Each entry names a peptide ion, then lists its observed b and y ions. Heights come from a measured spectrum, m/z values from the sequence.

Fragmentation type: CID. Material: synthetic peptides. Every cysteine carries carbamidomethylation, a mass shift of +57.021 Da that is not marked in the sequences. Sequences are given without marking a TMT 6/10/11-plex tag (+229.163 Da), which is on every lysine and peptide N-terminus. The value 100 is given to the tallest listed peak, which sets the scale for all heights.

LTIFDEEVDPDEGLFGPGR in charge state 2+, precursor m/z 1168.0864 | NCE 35
343.254 1 b_1
386.215 2 y_4
444.302 3 b_2
533.283 2 y_5
557.386 5 b_3
703.389 10 y_7
704.454 6 b_4
819.481 25 b_5
832.431 28 y_8
947.458 1 y_9
948.524 5 b_6
1044.511 100 y_10
1077.567 12 b_7
1176.635 4 b_8
1258.606 5 y_12
1291.662 85 b_9
1387.649 4 y_13
1388.715 2 b_10
1503.742 11 b_11
1516.691 14 y_14
1631.718 3 y_15
1632.784 5 b_12
1778.787 5 y_16
1802.890 2 b_14
1891.871 2 y_17
1949.958 1 b_15
1992.919 4 y_18

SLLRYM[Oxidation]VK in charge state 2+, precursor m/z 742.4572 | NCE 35
317.202 6 b_1
350.239 2 b_4 2+
376.276 100 y_1
393.225 1 y_4 2+
430.286 14 b_2
431.771 1 b_5 2+
471.276 18 y_5 2+
475.344 22 y_2
505.289 16 b_6 2+
527.818 11 y_6 2+
543.370 6 b_3
554.823 24 b_7 2+
584.360 24 y_7 2+
622.380 10 y_3
699.471 42 b_4
785.443 21 y_4
862.535 11 b_5
941.544 3 y_5
1009.570 19 b_6
1054.628 11 y_6
1108.639 35 b_7
1167.712 7 y_7

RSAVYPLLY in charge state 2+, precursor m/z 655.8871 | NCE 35
295.165 11 y_2
322.208 1 b_4 2+
386.271 2 b_1
403.740 9 b_5 2+
452.266 32 b_6 2+
505.302 15 y_4
508.808 84 b_7 2+
544.340 4 b_3
565.350 100 b_8 2+
643.409 12 b_4
668.365 5 y_5
806.472 43 b_5
1016.609 34 b_7
1129.693 4 b_8

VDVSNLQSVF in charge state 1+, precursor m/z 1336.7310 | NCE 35
444.266 24 b_2
543.334 15 b_3
630.366 11 b_4
744.409 38 b_5
857.493 55 b_6
985.552 90 b_7
1072.584 75 b_8
1171.652 100 b_9

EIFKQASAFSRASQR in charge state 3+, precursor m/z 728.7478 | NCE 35
359.213 13 b_1
390.210 2 y_3
426.228 2 y_7 2+
461.247 9 y_4
461.746 2 y_8 2+
472.297 6 b_2
488.815 11 b_4 2+
540.781 2 y_10 2+
552.845 19 b_5 2+
588.363 21 b_6 2+
604.810 4 y_11 2+
619.365 4 b_3
631.879 15 b_7 2+
667.398 19 b_8 2+
704.380 4 y_6
740.932 6 b_9 2+
783.439 6 y_12 2+
784.448 6 b_10 2+
856.973 11 y_13 2+
862.498 15 b_11 2+
898.017 2 b_12 2+
913.515 32 y_14 2+
922.485 2 y_8
941.533 9 b_13 2+
976.623 9 b_4
1005.562 100 b_14 2+
1009.517 2 y_9

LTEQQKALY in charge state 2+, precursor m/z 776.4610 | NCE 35
343.254 14 b_1
366.202 4 y_3
426.263 1 y_5 2+
444.302 7 b_2
573.345 21 b_3
593.863 73 b_6 2+
629.382 99 b_7 2+
685.924 100 b_8 2+
701.403 11 b_4
723.460 19 y_4
829.462 19 b_5
851.519 7 y_5
979.577 18 y_6
1108.620 9 y_7
1186.720 1 b_6
1209.668 29 y_8

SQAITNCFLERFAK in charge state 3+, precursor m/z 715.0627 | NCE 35
317.202 14 b_1
376.276 100 y_1
440.266 6 y_5 2+
445.261 22 b_2
447.313 33 y_2
496.808 8 y_6 2+
516.298 33 b_3
570.342 97 y_7 2+
594.381 58 y_3
629.382 72 b_4
650.358 8 y_8 2+
707.379 3 y_9 2+
730.430 17 b_5
750.482 6 y_4
757.903 22 y_10 2+
775.403 22 b_11 2+
814.445 39 y_11 2+
844.473 19 b_6
848.938 11 b_12 2+
849.964 58 y_12 2+
879.525 6 y_5
884.456 31 b_13 2+
913.993 36 y_13 2+
992.609 6 y_6
1004.503 11 b_7
1139.677 3 y_7
1151.572 11 b_8
1264.656 3 b_9
1393.698 19 b_10
1514.799 6 y_10

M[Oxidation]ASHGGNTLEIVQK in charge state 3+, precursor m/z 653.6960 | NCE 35
365.181 1 b_5 2+
376.276 25 y_1
377.206 6 b_1
393.692 2 b_6 2+
448.243 1 b_2
450.713 9 b_7 2+
479.810 3 y_6 2+
501.237 11 b_8 2+
504.334 63 y_2
535.275 6 b_3
557.779 16 b_9 2+
587.356 3 y_8 2+
603.403 49 y_3
615.866 3 y_9 2+
622.301 100 b_10 2+
672.334 5 b_4
678.843 90 b_11 2+
712.907 2 y_11 2+
716.487 26 y_4
728.377 67 b_12 2+
729.355 23 b_5
792.406 29 b_13 2+
845.529 20 y_5
958.613 4 y_6

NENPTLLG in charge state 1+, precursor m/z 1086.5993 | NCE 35
344.213 3 b_1
473.256 11 b_2
587.299 31 b_3
684.351 4 b_4
785.399 22 b_5
898.483 76 b_6
1011.567 100 b_7

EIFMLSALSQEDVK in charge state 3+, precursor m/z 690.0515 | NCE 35
359.213 5 b_1
360.210 4 y_4 2+
376.276 100 y_1
424.240 3 y_5 2+
467.756 8 y_6 2+
472.297 3 b_2
475.344 27 y_2
524.298 8 y_7 2+
559.816 8 y_8 2+
590.371 47 y_3
603.332 15 y_9 2+
619.365 9 b_3
659.874 11 y_10 2+
719.414 39 y_4
725.395 7 y_11 2+
750.406 8 b_4
847.472 87 y_5
855.471 7 y_13 2+
863.490 17 b_5
934.504 19 y_6
950.522 7 b_6
1021.559 16 b_7
1118.625 5 y_8
1134.643 33 b_8
1221.675 13 b_9

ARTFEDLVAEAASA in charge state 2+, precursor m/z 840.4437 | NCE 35
248.124 1 y_3
301.207 3 b_1
457.308 2 b_2
519.241 2 y_6
531.793 5 b_7 2+
581.327 12 b_8 2+
616.845 17 b_9 2+
618.309 4 y_7
681.367 43 b_10 2+
690.344 4 y_13 2+
705.424 6 b_4
716.885 100 b_11 2+
731.393 5 y_8
752.404 85 b_12 2+
795.920 85 b_13 2+
949.494 13 b_6
975.463 2 y_10
1062.578 5 b_7
1122.531 1 y_11
1161.646 15 b_8
1232.684 6 b_9
1361.726 5 b_10
1379.680 2 y_13
1432.763 3 b_11

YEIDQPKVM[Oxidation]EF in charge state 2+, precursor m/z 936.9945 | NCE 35
393.234 4 b_1
522.276 20 b_2
635.360 16 b_3
666.882 12 b_7 2+
676.360 8 y_9 2+
716.416 68 b_8 2+
750.387 100 b_4
789.934 88 b_9 2+
854.455 100 b_10 2+
878.446 24 b_5
995.543 16 y_6
1123.602 24 y_7
1238.629 8 y_8
1431.825 8 b_8